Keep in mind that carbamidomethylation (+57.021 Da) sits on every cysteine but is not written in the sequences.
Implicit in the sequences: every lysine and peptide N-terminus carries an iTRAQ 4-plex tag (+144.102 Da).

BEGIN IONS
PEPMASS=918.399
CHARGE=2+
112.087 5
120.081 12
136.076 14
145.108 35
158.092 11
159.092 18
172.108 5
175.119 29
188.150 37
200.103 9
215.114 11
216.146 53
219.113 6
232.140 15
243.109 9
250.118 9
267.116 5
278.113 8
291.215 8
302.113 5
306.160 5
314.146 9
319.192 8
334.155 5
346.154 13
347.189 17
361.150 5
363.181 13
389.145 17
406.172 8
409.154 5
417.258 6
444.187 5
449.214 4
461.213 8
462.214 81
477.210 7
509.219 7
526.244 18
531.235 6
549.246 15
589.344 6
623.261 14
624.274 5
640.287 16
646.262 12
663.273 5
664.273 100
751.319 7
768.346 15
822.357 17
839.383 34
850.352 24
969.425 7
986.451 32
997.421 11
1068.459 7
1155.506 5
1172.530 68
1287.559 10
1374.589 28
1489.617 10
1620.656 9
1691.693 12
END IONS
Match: AMDSDWFAQNYMGR [confident]
Elemental formula: C77[13C]3H114N21[15N]O24S2
Matched intensity: 94%
Backbone bonds with an ion: 13 of 13
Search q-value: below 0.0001
Taxon: Mus musculus
Residues the ladder does not order: none
Peaks accounted for: 664.27 is b5 | 462.21 is b3 | 1172.53 is y9 | 216.15 is b1 | 188.15 is a1 | 145.11 is cleaved tag | 839.38 is y7 | 986.45 is y8 | 175.12 is y1 | 1374.59 is y11 | 850.35 is b6 | 159.09 is immonium W | 526.24 is y4 | 822.36 is y7-NH3 | 389.15 is int SDW | 347.19 is b2 | 640.29 is y5 | 768.35 is y6 | 549.25 is b4 | 232.14 is y2 | 623.26 is y5-NH3 | 136.08 is immonium Y | 346.15 is y3-NH3 | 363.18 is y3 | 646.26 is b5-H2O | 120.08 is immonium F | 158.09 is y1-NH3 | 215.11 is y2-NH3 | 997.42 is b7 | 1287.56 is y10 | 1489.62 is y12 | 314.15 is int AQN | 250.12 is int NY-CO | 200.10 is int AQ | 243.11 is int QN | 1620.66 is y13 | 278.11 is int NY | 406.17 is int QNY | 319.19 is a2 | 461.21 is int FAQN | 751.32 is y6-NH3 | 969.43 is y8-NH3 | 509.22 is y4-NH3 | 477.21 is int AQNY | 1068.46 is b8 | 531.24 is b4-H2O | 219.11 is int FA | 334.16 is int WF | 302.11 is int DW | 1155.51 is y9-NH3 | 409.15 is int NYM | 306.16 is int WF-CO | 112.09 is immonium R-NH3 | 172.11 is int AQ-CO

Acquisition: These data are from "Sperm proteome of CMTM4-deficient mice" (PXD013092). This sample is of Mus musculus origin. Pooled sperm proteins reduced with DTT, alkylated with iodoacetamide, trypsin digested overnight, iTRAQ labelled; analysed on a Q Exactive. Conditions of this sample: material: sperm; itraq mix: Cmtm4 knockout and wild type. Proteolysis: trypsin. Instrument used: Q Exactive.